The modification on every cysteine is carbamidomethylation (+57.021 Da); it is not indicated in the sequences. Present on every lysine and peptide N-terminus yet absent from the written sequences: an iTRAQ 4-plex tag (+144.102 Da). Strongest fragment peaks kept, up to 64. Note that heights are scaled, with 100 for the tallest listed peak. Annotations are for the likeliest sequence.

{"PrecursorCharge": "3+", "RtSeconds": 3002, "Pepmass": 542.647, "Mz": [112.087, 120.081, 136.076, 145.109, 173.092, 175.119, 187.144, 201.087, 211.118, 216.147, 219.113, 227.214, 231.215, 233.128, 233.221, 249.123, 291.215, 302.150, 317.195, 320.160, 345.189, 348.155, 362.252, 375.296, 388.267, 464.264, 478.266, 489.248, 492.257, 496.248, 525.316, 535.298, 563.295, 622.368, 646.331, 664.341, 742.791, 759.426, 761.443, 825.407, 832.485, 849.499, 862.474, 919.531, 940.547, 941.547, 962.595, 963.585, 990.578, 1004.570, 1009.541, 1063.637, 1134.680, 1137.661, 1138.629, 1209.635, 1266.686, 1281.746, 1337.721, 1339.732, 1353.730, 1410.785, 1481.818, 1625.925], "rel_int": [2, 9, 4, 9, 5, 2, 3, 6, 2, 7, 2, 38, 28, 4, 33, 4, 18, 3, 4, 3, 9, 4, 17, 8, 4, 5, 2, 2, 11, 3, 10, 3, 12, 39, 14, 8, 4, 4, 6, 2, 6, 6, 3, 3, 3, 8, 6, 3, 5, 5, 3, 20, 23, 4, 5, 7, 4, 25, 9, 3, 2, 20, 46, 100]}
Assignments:
  291.215 y1 +K
  362.252 y2 +A
  525.316 y3 +Y
  622.368 y4 +P
  849.499 y6 +AR
  962.595 y7 +I
  1063.637 y8 +T
  1134.680 y9 +A
  1281.746 y10 +F
  1410.785 y11 +E
  216.147 b1 +A
  345.189 b2 +E
  492.257 b3 +F
  563.295 b4 +A
  664.341 b5 +T
  1004.570 b8 +IAR
  761.443 y5-NH3
  832.485 y6-NH3
  646.331 b5-H2O
  317.195 a2
  464.264 a3
  535.298 a4
  1625.925 p
  173.092 int(AT)
  219.113 int(FA)
  302.150 int(FAT-H2O)
  320.160 int(FAT)
  348.155 int(EFA)
  112.087 immonium R-NH3
  120.081 immonium F
  136.076 immonium Y
  145.109 whole tag
Assignment: AEFATIARPYAK
Confidence: 0.99
Modified residues: only the fixed ones | Theoretical neutral mass: 1624.9181 Da | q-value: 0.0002 | Source protein: ATP synthase subunit delta (atpH, Q5F4Z3) | Protein positions: 2-13 | Observed mass: 1624.919 Da

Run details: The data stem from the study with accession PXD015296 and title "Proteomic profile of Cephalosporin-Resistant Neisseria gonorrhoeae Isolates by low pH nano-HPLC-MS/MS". The specimen is from Neisseria gonorrhoeae. Sample details: material: cells; medium: GC agar; time: 20 h growth; extract: whole-cell lysate, tryptic peptides; itraq channels: reference strain ATCC 49226 (114) and three cephalosporin-resistant clinical isolates (115, 116, 117). Digestion enzyme: trypsin. For these measurements the instrument was Q Exactive.